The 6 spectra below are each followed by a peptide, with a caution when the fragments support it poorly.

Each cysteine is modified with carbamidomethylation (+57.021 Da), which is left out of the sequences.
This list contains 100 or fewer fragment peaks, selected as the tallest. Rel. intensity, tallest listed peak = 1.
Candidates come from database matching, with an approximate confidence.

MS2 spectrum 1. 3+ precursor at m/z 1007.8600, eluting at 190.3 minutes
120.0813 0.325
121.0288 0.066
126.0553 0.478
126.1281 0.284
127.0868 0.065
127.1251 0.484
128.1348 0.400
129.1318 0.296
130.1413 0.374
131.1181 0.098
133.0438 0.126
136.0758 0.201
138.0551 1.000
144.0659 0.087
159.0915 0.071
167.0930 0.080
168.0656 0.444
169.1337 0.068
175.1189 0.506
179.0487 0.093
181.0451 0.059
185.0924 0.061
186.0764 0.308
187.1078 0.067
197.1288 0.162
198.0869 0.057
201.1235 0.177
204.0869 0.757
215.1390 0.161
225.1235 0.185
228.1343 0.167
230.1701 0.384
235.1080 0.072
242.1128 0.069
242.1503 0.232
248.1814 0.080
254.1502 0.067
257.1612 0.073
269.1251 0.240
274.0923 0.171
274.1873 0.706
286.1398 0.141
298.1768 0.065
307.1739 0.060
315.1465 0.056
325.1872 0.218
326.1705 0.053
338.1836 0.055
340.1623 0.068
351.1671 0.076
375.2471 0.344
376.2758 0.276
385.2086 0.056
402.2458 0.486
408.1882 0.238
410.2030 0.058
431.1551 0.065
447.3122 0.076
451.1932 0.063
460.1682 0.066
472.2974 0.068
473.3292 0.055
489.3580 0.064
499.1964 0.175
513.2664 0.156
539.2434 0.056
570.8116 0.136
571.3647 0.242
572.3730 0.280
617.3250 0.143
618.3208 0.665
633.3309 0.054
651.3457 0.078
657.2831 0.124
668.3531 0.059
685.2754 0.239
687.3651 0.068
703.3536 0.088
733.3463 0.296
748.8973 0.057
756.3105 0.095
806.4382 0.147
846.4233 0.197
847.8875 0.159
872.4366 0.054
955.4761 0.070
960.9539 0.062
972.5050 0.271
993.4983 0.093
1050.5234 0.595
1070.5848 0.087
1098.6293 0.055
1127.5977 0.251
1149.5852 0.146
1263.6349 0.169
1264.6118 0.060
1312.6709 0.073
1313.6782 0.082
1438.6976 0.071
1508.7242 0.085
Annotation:
175.1189: y(1) +R
274.1873: y(2) +V
402.2458: y(3) +Q
618.3208: y(5) +TD
733.3463: y(6) +D
846.4233: y(7) +I
993.4983: y(8) +F
1050.5234: y(9) +G
1149.5852: y(10) +V
1263.6349: y(11) +N
1508.7242: y(14) +ASS
242.1503: b(2) +LQ
687.3651: b(7)
972.5050: b(10) +LGD
257.1612: y(2)-17
225.1235: b(2)-17
955.4761: b(10)-17
286.1398: int LGD
385.2086: int VLGD
460.1682: int DTDQ
120.0813: immonium F
Call: LQGTTSVLGDVQLTVASSNVGFIDTDQVR picked at isotope +1
ID confidence: fairly high
Next best: none
Cleavages seen: 14 of 28

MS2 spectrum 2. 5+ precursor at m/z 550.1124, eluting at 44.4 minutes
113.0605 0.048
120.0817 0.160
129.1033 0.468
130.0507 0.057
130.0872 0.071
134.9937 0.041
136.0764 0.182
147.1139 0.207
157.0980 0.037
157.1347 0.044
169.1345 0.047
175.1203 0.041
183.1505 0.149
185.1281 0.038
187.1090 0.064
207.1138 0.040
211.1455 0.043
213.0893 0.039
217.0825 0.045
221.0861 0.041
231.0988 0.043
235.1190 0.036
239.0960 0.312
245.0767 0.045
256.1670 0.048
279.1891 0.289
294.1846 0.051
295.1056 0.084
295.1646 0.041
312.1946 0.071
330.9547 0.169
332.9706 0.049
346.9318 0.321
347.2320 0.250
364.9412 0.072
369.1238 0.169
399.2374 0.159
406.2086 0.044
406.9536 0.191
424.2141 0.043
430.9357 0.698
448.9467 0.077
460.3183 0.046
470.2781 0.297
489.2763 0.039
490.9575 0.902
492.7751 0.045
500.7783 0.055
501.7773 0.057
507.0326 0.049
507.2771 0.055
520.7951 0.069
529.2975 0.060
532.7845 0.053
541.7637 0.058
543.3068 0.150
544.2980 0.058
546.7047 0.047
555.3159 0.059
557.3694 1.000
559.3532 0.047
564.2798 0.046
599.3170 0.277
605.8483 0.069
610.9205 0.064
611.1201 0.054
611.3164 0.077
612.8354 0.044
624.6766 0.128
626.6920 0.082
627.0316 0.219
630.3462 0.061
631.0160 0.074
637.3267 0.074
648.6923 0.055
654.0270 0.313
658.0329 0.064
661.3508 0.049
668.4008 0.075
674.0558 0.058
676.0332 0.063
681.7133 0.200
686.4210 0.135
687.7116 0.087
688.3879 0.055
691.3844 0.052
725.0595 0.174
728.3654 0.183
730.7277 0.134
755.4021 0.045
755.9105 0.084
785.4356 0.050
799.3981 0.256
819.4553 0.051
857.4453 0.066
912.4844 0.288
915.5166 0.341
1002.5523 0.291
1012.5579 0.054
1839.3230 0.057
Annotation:
147.1139: y(1) +K
347.2320: y(3) +TV
460.3183: y(4) +I
557.3694: y(5) +P
279.1891: y(5)^2
686.4210: y(6) +E
915.5166: y(9) +GAT
1012.5579: y(10) +P
555.3159: y(11)^2 +P
399.2374: b(3) +RIE
470.2781: b(4) +A
599.3170: b(5) +E
728.3654: b(6) +E
799.3981: b(7) +A
912.4844: b(8) +I
520.7951: b(9)^2 +K
605.8483: b(11)^2 +GL
691.3844: b(13)^2 +NG
755.4021: b(14)^2 +Q
819.4553: b(15)^2 +K
630.3462: b(18)^3 +PPG
654.0270: b(19)^3 +A
687.7116: b(20)^3 +T
730.7277: b(21)^3 +E
129.1033: y(1)-18
130.0872: y(1)-17
668.4008: y(6)-18
546.7047: precursor-17^5
294.1846: int PIT-18
312.1946: int PIT
Call: RIEAEEAIKGLNGQKPPGATEPITVK
ID confidence: high
Next best: none
Mass error: +8.4 ppm; Cleavages seen: 20 of 25

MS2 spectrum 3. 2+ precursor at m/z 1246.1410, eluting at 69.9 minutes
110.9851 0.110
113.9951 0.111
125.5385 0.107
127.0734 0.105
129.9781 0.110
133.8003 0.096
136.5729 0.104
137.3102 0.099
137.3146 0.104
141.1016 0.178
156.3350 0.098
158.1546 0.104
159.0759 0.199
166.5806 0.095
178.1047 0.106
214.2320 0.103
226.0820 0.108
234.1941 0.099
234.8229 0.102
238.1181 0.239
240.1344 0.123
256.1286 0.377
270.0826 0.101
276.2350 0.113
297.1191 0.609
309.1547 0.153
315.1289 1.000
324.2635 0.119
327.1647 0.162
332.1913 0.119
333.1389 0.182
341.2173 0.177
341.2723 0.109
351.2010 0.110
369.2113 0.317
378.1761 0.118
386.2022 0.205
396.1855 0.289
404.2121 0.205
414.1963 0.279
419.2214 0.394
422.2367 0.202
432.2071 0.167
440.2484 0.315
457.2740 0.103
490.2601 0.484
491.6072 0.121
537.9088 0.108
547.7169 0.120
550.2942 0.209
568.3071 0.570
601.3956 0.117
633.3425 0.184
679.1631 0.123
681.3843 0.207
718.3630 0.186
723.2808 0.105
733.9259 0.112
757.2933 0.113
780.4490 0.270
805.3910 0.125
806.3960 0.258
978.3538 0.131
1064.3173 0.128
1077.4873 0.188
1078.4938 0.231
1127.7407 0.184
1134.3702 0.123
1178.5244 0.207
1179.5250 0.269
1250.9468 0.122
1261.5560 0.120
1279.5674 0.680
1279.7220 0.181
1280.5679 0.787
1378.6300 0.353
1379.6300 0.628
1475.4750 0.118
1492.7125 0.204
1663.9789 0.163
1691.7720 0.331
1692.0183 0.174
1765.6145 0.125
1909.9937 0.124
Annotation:
332.1913: y(3) +GQK
419.2214: y(4) +S
490.2601: y(5) +A
718.3630: y(7) +EV
159.0759: b(2) +AS
333.1389: b(4) +SS
432.2071: b(5) +V
315.1289: b(4)-18
414.1963: b(5)-18
404.2121: a(5)
Call: ASSSVPASLAQLVTTSNASEVASGQK picked at isotope +1
ID confidence: low
Next best: ASSSVPASLAQLVTTSN(deam)ASEVASGQK [very low]

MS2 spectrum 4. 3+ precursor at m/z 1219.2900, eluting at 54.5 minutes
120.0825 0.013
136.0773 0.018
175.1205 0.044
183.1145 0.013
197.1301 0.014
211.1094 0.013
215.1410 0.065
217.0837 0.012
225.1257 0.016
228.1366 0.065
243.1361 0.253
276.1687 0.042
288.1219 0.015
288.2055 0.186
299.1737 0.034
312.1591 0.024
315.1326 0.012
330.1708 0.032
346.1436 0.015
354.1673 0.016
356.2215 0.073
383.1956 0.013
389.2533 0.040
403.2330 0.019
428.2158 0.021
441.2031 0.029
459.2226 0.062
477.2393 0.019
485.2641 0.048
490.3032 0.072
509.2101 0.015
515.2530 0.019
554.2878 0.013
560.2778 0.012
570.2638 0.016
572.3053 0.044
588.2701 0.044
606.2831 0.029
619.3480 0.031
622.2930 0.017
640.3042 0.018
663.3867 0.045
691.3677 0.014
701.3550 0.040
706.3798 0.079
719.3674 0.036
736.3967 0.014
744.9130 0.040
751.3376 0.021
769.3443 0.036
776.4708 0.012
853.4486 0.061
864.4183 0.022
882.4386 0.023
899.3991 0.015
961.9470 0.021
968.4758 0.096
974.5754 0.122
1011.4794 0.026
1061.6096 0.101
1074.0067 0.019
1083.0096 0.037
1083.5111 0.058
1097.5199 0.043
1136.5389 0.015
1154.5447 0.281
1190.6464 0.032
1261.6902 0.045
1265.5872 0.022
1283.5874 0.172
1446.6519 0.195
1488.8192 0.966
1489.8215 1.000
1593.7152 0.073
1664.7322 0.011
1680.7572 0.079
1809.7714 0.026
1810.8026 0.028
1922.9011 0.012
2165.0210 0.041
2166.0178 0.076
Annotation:
175.1205: y(1) +R
288.2055: y(2) +L
403.2330: y(3) +D
663.3867: y(5) +FI
776.4708: y(6) +I
974.5754: y(8) +PT
1061.6096: y(9) +S
1190.6464: y(10) +E
1261.6902: y(11) +A
1488.8192: y(13) +LN
744.9130: y(13)^2
736.3967: y(13)-17^2
606.2831: b(12)-18^2
288.1219: int SQ(deam)A
299.1737: int LNA
315.1326: int NAE
428.2158: int LNAE
120.0825: immonium F
1489.8215: y(13) M+1
Call: CASRKQGSQ(deam)AGPGPQLAQGMRLNAESPTIFIDLR
ID confidence: very low
Next best: CASRKQ(deam)GSQAGPGPQLAQGMRLNAESPTIFIDLR [very low]; CASRKQGSQAGPGPQLAQ(deam)GMRLNAESPTIFIDLR [very low]; CASRKQGSQAGPGPQ(deam)LAQGMRLNAESPTIFIDLR [very low]

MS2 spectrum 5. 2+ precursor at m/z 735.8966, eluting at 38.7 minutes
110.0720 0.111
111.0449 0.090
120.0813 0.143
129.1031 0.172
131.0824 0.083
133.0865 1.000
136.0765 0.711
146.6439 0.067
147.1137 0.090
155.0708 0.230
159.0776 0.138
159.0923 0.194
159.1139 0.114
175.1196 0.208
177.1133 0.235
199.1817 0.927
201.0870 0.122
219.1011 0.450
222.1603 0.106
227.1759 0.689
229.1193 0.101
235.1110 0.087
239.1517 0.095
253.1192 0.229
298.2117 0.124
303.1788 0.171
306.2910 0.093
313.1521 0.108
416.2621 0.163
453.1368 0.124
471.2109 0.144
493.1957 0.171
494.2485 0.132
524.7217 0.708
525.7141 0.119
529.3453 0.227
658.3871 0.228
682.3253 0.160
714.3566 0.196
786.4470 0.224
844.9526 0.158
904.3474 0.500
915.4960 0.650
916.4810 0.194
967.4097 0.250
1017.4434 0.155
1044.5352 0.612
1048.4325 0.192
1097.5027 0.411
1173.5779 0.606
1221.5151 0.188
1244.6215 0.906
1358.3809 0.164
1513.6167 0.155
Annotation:
175.1196: y(1) +R
303.1788: y(2) +Q
416.2621: y(3) +L
529.3453: y(4) +L
658.3871: y(5) +Q(deam)
786.4470: y(6) +Q
915.4960: y(7) +E
1044.5352: y(8) +E
1173.5779: y(9) +E
1244.6215: y(10) +A
227.1759: b(2) +LL
298.2117: b(3) +A
199.1817: a(2)
Call: LLAEEEQQ(deam)LLQR
ID confidence: fairly high
Next best: none
Mass error: +4.1 ppm; Cleavages seen: 10 of 11

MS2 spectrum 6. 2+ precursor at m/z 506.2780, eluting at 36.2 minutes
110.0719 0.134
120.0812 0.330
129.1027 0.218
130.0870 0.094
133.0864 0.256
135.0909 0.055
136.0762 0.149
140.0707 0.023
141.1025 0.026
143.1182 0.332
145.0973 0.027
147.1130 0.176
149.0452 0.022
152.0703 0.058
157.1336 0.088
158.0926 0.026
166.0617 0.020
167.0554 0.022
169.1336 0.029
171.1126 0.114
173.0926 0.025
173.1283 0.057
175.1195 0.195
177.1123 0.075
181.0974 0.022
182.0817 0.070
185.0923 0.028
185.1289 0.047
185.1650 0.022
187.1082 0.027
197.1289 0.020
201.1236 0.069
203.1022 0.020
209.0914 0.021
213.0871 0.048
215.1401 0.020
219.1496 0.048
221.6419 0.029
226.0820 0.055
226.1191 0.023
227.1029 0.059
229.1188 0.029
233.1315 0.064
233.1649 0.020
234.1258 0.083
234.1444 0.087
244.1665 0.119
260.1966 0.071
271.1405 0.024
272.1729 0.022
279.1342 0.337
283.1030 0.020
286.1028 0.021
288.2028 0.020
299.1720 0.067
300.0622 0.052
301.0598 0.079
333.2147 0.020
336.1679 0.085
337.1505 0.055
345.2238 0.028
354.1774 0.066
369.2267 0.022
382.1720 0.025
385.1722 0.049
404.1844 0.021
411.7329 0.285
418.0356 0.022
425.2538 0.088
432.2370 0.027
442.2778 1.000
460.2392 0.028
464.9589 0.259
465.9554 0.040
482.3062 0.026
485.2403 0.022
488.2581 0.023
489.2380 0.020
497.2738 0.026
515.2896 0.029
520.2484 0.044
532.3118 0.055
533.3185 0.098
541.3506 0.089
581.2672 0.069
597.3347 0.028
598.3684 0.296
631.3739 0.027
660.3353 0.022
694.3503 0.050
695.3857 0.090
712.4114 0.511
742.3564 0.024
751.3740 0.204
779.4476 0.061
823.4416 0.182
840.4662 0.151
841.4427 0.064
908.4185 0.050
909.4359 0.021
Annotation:
175.1195: y(1) +R
288.2028: y(2) +L
345.2238: y(3) +G
442.2778: y(4) +P
541.3506: y(5) +V
598.3684: y(6) +G
712.4114: y(7) +N
840.4662: y(8) +Q
171.1126: b(2) +GL
299.1720: b(3) +Q
158.0926: y(1)-17
425.2538: y(4)-17
695.3857: y(7)-17
823.4416: y(8)-17
143.1182: a(2)
497.2738: precursor-17^2
271.1405: int NGV
Call: GLQNGVPGLR picked at isotope +1
ID confidence: fairly high
Next best: none
Cleavages seen: 8 of 9

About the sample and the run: Source organism: Homo sapiens. Proteolysis was carried out with trypsin. The method of fragmentation was HCD.